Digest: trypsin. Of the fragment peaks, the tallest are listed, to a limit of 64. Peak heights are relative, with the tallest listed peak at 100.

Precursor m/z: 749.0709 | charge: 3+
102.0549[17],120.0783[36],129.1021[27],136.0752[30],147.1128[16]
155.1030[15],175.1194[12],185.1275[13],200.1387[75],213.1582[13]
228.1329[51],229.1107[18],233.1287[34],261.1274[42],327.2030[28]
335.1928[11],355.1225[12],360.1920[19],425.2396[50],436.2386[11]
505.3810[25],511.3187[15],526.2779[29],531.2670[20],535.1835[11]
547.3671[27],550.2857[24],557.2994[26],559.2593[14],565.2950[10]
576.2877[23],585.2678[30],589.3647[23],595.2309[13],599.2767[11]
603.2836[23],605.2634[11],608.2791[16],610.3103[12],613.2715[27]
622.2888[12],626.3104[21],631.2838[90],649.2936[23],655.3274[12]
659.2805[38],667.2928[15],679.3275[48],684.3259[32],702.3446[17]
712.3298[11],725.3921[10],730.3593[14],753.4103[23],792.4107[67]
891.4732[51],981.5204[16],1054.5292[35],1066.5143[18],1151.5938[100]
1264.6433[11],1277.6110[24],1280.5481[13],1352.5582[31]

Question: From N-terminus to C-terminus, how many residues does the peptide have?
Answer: It contains 20 residues.

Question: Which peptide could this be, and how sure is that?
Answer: NLVETPVIDLPYVIENTTSK
Conf.: high

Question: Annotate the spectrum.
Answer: 102.05 -> immonium E | 129.10 -> y1-H2O | 136.08 -> immonium Y | 147.11 -> y1 | 200.14 -> a2 | 228.13 -> b2 | 327.20 -> b3 | 335.19 -> y3 | 360.19 -> internal PYV | 425.24 -> internal PVID | 436.24 -> y4 | 550.29 -> y5 | 557.30 -> b5 | 679.33 -> y6 | 753.41 -> b7 | 792.41 -> y7 | 891.47 -> y8 | 981.52 -> b9 | 1054.53 -> y9 | 1151.59 -> y10

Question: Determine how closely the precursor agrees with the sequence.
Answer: The m/z calculates to 749.0703, so the error is +0.9 ppm.

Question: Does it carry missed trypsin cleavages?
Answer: Zero.

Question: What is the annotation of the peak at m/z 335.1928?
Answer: m/z 335.1928 represents y3, namely the last 3 residues (TSK), charge 1+.

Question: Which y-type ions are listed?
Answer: y1, y3, y4, y5, y6, y7, y8, y9 and y10.